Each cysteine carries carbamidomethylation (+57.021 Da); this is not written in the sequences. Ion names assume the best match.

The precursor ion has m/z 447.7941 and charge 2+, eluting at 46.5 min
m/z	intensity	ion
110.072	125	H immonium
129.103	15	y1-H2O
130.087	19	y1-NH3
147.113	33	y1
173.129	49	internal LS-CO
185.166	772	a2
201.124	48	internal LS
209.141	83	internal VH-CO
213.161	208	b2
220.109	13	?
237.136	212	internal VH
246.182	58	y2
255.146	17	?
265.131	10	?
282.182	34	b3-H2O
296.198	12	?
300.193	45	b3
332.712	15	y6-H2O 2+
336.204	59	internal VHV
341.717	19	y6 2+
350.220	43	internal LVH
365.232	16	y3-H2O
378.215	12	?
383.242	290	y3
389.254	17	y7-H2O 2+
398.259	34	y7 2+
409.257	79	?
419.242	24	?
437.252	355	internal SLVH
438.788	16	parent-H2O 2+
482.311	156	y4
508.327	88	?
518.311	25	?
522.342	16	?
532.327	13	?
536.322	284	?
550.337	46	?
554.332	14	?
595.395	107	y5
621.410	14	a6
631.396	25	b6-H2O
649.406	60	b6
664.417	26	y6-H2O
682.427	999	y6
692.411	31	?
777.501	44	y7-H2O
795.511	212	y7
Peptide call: VLSLVHVK
Conf.: confident
Modifications: none | Molecular formula: C42H75N11O10 | Calculated mass: 893.5698 Da | Source protein: C-Jun-amino-terminal kinase-interacting protein 3 (MAPK8IP3, Q9UPT6) | Location: 1002-1009 | Measured neutral mass: 893.574 Da | Residues whose order the peaks leave open: none

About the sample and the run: The sample was obtained from Homo sapiens. The peptide ions were fragmented by HCD.